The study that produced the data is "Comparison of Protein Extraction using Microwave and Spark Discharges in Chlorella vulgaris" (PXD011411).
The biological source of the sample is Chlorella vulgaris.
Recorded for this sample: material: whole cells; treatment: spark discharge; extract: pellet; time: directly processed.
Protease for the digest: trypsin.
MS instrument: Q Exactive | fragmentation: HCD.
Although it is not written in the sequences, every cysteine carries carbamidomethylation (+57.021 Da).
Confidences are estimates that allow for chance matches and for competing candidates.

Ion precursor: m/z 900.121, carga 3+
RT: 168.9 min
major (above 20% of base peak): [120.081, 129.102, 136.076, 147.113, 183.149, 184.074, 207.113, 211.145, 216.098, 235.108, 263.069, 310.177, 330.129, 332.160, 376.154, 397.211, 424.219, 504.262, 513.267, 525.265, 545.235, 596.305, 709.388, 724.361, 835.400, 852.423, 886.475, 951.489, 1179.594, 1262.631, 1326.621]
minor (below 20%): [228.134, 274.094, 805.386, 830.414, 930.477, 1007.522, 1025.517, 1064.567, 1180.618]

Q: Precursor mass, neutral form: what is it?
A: The m/z less the proton mass (1.00728), all multiplied by 3, is 2697.341 Da.

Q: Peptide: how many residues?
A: It contains 24 residues.

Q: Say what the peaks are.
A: y1 +K (147.113), y2 +Y (310.177), y3 +N (424.219), y4 +T (525.265), y5 +A (596.305), y6 +Q (724.361), y7 +Q (852.423), y8 +V (951.489), y9 +I (1064.567), y10 +D (1179.594), y11 +M(ox) (1326.621), b2 +AY (235.108), b3 +P (332.160), b8 (830.414), y1-H2O (129.102), y7-NH3 (835.400), y11-CH4SO (1262.631), y18-H2O²⁺ (1025.517), a2 (207.113), internal PL-CO (183.149), internal PL (211.145), internal TN (216.098), internal VQ (228.134), internal M(ox)D (263.069), internal IM(ox)D (376.154), internal PLAD (397.211), Imm-Y (136.076)

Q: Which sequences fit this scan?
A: AYPLADAQLTNTIM(ox)DIVQQATNYK
Certainty: firm, 99%

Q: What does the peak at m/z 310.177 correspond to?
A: m/z 310.177 corresponds to y2, i.e. the last 2 residues (YK), charge 1+.

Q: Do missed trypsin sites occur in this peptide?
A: Zero missed sites.